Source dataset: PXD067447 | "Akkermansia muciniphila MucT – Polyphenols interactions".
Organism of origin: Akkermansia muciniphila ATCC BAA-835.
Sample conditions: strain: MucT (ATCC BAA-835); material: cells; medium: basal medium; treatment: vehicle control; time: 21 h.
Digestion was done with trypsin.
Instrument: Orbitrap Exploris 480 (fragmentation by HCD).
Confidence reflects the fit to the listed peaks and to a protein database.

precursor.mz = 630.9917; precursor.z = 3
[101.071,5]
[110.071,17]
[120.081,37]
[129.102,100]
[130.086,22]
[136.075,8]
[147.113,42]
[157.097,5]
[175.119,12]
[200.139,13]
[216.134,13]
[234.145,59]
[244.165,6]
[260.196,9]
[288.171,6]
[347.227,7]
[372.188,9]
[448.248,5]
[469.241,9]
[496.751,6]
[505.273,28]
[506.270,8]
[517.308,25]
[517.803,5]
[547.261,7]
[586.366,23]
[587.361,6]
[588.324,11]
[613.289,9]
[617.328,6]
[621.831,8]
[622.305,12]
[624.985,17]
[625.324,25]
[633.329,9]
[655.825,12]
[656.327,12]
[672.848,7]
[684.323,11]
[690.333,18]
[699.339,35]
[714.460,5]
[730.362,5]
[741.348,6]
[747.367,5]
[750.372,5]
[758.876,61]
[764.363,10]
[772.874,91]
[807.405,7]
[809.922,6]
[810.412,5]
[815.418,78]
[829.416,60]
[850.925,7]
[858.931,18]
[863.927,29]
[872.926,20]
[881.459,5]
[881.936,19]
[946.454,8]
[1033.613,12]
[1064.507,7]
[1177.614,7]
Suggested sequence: FNREHPRPFESFISK, 0.99
Elemental formula: C87H127N25O23 | Share of listed intensity explained: 63% | Cleavages seen: 9 of 14 | Protein match: Polysaccharide pyruvyl transferase domain-containing protein (Amuc_2095, B2UPM6) | Species: Akkermansia muciniphila | Observed mass: 1889.953 Da
Ion assignments: imm. H 110.071; imm. F 120.081; y1-H2O 129.102; y1-NH3 130.086; y1 147.113; y2-H2O 216.134; y2 234.145; y3 347.227; b7++ 469.241; b4 547.261; precursor-H2O+++ 624.985; precursor-NH3+++ 625.324; b10++ 655.825; a5 656.327; y11++ 672.848; b5 684.323; b11-H2O++ 690.333; b11++ 699.339; b12-NH3++ 764.363; b12++ 772.874; y13++ 815.418; b13++ 829.416; b14-H2O++ 863.927; b14++ 872.926